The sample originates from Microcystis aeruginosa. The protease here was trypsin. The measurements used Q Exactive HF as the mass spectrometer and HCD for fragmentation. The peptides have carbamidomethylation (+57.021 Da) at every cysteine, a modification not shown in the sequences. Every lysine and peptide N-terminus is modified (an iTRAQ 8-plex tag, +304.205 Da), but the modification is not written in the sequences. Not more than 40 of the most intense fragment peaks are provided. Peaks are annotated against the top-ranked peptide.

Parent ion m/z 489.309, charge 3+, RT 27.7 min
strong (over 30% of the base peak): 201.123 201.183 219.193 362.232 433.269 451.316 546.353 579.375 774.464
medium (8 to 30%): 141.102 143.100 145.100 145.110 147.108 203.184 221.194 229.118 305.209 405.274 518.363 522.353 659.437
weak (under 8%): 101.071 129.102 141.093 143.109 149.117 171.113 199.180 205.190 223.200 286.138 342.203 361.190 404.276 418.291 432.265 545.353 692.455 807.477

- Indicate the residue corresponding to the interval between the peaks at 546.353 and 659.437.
  That is a gap of 113.084, so it matches leucine or isoleucine (L/I) (residue mass 113.084).

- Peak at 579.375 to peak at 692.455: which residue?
  Measured gap 113.080 versus residue mass 113.084: a match to leucine or isoleucine (L/I).

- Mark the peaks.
  y1 451.32
y2 522.35
y3 579.38
y4 692.46
y5 807.48
b1 362.23
b2 433.27
b3 546.35
b4 659.44
b5 774.46
a2 405.27
a3 518.36
internal IG 171.11
internal ID-CO 201.12
internal ID 229.12
internal DIG 286.14
internal LID 342.20
intact tag 305.21

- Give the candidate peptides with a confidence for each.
  GALIDIGAK
Confidence: 99%

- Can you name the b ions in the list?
  b1, b2, b3, b4 and b5.

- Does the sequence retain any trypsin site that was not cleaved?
  Zero missed sites.